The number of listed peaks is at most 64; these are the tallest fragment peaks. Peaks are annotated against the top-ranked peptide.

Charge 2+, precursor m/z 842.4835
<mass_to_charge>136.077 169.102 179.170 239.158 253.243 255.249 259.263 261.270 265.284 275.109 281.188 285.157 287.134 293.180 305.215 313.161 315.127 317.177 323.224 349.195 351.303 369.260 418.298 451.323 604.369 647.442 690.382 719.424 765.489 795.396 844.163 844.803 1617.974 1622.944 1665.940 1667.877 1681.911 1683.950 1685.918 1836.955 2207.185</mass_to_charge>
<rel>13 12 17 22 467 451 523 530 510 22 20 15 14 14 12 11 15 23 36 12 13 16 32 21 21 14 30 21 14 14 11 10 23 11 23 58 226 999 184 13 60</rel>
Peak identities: whole tag = 305.215 | b1 = 418.298 | y1 = 451.323 | b2 = 604.369 | y5 = 765.489 | parent = 1683.950
Best hit: (+304.21)-IWDAESGGLK(+304.21) (probable)
Molecular formula: C64[13C]14H124N14[15N]4O22 | Monoisotopic mass: 1682.9489 Da | Precursor error: +2.1 ppm | Share of listed intensity explained: 24% | Source protein: Ribosome biogenesis protein WDR12 (Wdr12, G3GYV4) | Measured neutral mass: 1682.952 Da | Residues whose order the peaks leave open: D3-E5, S6-L9

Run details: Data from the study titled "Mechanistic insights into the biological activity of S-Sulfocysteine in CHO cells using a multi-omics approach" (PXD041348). The analysed material came from Cricetulus griseus. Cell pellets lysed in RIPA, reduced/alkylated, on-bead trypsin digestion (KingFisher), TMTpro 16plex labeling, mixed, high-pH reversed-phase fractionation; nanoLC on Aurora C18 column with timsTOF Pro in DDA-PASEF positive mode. Sample details: run type: fraction series; strain: CHO-K1 GS; material: cells; extract: tryptic peptides, high pH reversed-phase fraction; fraction: fraction 3. Proteins were subjected to digestion with trypsin. Acquisition instrument: timsTOF Pro.